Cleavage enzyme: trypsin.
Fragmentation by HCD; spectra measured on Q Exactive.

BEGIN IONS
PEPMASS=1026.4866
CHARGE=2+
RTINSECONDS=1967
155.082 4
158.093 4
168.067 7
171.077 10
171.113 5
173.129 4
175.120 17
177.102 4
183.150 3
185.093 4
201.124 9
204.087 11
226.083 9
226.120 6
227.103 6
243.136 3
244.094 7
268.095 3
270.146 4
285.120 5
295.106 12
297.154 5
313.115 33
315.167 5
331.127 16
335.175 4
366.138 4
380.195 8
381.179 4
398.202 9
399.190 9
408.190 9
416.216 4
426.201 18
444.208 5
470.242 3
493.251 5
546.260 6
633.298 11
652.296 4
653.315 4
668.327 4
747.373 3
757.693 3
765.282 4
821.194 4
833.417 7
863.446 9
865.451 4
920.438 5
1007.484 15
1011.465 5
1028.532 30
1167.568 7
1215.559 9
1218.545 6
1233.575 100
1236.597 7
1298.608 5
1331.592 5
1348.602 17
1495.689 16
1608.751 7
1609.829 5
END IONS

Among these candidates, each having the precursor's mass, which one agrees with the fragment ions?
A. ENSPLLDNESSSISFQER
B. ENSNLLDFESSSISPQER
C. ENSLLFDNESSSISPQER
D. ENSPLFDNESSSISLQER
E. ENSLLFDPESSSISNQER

The answer is ENSLLFDPESSSISNQER, option E. Matched fragment ions of the b and y series: 3 for A, 3 for B, 8 for C, 3 for D and 13 for E.

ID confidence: almost certain
Assigned peaks: 175.120 = y1, 546.260 = y4, 633.298 = y5, 833.417 = y7, 920.438 = y8, 1007.484 = y9, 1233.575 = y11, 1348.602 = y12, 1495.689 = y13, 1608.751 = y14, 244.094 = b2, 331.127 = b3, 444.208 = b4, 158.093 = y1-17, 1215.559 = y11-18, 1331.592 = y12-17, 226.083 = b2-18, 313.115 = b3-18, 426.201 = b4-18, 416.216 = a4, 173.129 = internal SL-28, 201.124 = internal SL, 227.103 = internal PE, 315.167 = internal NSL